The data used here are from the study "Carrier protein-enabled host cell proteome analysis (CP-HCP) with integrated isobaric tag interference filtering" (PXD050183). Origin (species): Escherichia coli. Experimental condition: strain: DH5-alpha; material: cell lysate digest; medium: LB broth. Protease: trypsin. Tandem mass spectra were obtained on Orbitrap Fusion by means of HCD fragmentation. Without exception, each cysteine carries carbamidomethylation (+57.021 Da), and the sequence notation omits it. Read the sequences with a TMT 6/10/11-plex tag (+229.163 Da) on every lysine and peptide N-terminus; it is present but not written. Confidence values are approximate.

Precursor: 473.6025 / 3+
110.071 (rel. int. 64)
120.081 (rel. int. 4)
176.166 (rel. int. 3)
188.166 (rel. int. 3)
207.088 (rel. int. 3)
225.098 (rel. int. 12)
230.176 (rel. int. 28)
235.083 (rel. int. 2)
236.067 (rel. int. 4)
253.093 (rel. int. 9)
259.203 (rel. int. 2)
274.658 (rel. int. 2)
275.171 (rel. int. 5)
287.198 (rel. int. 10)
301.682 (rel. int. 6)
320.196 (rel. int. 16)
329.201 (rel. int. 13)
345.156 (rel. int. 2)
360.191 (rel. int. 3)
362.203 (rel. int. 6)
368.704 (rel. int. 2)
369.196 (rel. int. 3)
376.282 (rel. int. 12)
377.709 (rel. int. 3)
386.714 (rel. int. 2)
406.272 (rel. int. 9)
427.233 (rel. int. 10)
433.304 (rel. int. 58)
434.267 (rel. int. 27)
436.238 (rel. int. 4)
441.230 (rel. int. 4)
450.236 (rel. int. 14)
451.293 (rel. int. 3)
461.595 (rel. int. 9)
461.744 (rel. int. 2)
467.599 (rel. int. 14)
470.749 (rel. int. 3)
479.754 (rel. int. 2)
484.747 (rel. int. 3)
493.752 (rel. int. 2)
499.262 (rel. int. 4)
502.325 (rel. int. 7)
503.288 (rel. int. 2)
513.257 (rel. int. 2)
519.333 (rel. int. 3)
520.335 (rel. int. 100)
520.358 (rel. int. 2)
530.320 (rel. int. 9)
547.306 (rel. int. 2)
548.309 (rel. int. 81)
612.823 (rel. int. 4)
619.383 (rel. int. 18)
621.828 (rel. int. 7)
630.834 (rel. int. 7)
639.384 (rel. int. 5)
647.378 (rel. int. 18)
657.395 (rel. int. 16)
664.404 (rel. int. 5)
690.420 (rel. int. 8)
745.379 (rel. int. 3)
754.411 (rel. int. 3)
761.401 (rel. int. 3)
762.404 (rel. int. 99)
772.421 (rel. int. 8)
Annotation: immonium H = 110.07, immonium F = 120.08, int(HS-H2O) = 207.09, int(HS) = 225.10, int(DH) = 253.09, a1 = 259.20, b1 = 287.20, y4-H2O++ = 320.20, y4++ = 329.20, y1 = 376.28, y5-H2O++ = 377.71, y5++ = 386.71, a2 = 406.27, y2 = 433.30, b2 = 434.27, b6-H2O++ = 441.23, b6++ = 450.24, precursor-H2O+++ = 467.60, b7-H2O++ = 484.75, b7++ = 493.75, y3-H2O = 502.33, b8-H2O++ = 513.26, y3 = 520.34, b3 = 548.31, a4 = 619.38, y4-H2O = 639.38, b4 = 647.38, y4 = 657.40, b5-NH3 = 745.38, y5-H2O = 754.41, b5 = 762.40, y5 = 772.42
Interpretation: GFNVDHSGK
Confidence: confident
Next best: nothing close
Calculated mass: 1417.7720 Da
Intensity explained: 80%
Cleavages seen: 8 of 8
Protein match: 6-phosphogluconolactonase (pgl, P52697)
Residues: 279-287
Observed mass: 1417.786 Da